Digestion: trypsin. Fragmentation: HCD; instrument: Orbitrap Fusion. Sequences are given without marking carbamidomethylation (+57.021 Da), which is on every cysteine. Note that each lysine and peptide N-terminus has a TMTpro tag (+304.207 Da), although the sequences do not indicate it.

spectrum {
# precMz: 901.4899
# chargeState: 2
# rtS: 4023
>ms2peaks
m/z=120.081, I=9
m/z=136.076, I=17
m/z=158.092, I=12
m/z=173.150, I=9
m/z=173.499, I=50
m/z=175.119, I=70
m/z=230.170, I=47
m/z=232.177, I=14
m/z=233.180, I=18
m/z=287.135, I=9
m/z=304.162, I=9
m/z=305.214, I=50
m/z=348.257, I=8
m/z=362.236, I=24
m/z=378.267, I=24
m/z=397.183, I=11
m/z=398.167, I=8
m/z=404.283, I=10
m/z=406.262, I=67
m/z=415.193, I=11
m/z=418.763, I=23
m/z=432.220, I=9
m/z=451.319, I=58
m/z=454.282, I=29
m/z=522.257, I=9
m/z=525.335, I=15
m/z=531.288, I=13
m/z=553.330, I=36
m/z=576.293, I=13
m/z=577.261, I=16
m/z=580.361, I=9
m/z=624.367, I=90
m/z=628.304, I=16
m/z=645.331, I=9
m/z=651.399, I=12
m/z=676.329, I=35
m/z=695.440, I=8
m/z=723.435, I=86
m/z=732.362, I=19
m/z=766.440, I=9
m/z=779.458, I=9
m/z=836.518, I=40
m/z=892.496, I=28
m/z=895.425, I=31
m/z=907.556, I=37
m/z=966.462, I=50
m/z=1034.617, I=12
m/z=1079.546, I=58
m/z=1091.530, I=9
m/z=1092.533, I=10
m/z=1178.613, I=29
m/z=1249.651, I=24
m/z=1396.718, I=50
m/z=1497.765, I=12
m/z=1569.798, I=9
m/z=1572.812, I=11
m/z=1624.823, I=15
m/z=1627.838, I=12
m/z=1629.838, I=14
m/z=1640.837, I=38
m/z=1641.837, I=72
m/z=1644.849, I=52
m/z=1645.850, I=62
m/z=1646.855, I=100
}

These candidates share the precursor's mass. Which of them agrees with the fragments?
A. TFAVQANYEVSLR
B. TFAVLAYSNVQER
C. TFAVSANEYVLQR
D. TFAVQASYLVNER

The peptide is TFAVLAYSNVQER (B). Count the b and y ions that match: 10 for A, 18 for B, 10 for C and 11 for D.

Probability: 99%
Fragment matches: 120.08: immonium F, 136.08: immonium Y, 158.09: y1-NH3, 175.12: y1, 287.14: y2-NH3, 304.16: y2, 305.21: cleaved tag, 378.27: a1, 406.26: b1, 415.19: y3-NH3, 432.22: y3, 525.34: a2, 531.29: y4, 553.33: b2, 624.37: b3, 628.30: y5-NH3, 645.33: y5, 695.44: a4, 723.44: b4, 732.36: y6, 836.52: b5, 895.43: y7, 907.56: b6, 966.46: y8, 1079.55: y9, 1178.61: y10, 1249.65: y11, 1396.72: y12